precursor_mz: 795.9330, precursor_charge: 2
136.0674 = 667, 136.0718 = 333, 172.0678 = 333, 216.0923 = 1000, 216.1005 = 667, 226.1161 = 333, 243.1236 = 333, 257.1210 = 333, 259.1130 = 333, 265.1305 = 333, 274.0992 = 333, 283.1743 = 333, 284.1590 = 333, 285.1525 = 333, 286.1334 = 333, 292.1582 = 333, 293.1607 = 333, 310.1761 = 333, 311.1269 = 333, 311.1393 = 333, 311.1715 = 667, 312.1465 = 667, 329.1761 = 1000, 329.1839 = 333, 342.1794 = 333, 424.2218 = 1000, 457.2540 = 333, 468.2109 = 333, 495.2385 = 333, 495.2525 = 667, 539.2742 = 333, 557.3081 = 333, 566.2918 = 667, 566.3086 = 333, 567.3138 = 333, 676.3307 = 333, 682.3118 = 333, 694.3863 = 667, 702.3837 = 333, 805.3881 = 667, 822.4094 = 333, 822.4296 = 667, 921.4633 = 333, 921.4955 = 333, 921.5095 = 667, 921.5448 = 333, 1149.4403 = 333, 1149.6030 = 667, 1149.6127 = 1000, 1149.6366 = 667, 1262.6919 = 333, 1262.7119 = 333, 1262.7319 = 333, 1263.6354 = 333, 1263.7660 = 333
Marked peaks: 216.1005: b2; 310.1761: y2; 311.1715: b3-H2O; 329.1839: b3; 424.2218: y3; 495.2525: y4; 539.2742: b5-H2O; 566.2918: y5; 805.3881: y7-NH3; 822.4094: y7; 921.4633: y8; 1149.6030: y10; 1149.6366: b11-H2O; 1262.6919: y11
Proposed peptide: NTILDIVQQAANYK (99%)
Formula: C70H115N19O23
Theoretical neutral mass: 1589.8413 Da
Error: +6.4 ppm
Matched intensity: 31%
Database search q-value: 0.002
Protein's organism: Chlamydomonas reinhardtii
Observed mass: 1589.851 Da

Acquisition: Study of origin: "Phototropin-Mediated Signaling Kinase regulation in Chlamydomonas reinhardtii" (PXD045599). The sample analysed here came from Chlamydomonas reinhardtii. Enzyme: trypsin. Data were collected on TripleTOF 5600.